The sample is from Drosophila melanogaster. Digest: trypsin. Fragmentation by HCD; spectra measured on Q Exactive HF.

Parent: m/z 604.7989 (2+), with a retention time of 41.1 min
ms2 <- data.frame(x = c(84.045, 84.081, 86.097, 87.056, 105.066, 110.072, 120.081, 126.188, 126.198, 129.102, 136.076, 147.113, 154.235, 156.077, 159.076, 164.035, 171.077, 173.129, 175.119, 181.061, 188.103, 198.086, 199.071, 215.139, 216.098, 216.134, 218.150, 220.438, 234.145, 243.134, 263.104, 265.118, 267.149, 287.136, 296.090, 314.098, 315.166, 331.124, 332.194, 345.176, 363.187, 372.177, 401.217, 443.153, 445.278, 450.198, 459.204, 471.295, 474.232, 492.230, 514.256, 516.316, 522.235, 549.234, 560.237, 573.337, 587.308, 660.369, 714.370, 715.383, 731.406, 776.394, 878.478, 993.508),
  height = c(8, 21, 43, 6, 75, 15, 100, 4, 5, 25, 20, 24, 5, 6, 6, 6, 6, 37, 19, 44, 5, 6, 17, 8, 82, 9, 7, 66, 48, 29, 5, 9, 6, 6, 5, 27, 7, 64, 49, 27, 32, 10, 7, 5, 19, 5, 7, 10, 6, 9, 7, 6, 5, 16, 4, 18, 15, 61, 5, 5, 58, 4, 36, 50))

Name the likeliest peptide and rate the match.
SQDFASGAINAK - confident, 99%

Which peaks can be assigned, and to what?
* 120.08 = Imm-F
* 216.10 = b2
* 331.12 = b3
* 660.37 = y7
* 731.41 = y8
* 993.51 = y10
* 332.19 = y3
* 86.10 = Imm-L/I
* 878.48 = y9
* 314.10 = b3-17
* 129.10 = y1-18
* 147.11 = y1
* 84.08 = Imm-K-17
* 445.28 = y4
* 573.34 = y6
* 199.07 = b2-17
* 549.23 = b5
* 84.05 = Imm-Q-17
* 218.15 = y2
* 315.17 = y3-17
* 87.06 = Imm-N
* 159.08 = internal AS
* 287.14 = internal ASGA
* 198.09 = b2-18
* 516.32 = y5
* 263.10 = internal DF
* 188.10 = a2

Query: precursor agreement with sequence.
The computed m/z is 604.7989; the error is therefore -0.1 ppm.

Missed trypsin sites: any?
There are none.

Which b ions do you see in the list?
b2, b3 and b5.

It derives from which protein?
RE62495p (SmydA-9, Q8SYH2), residues 333 to 344.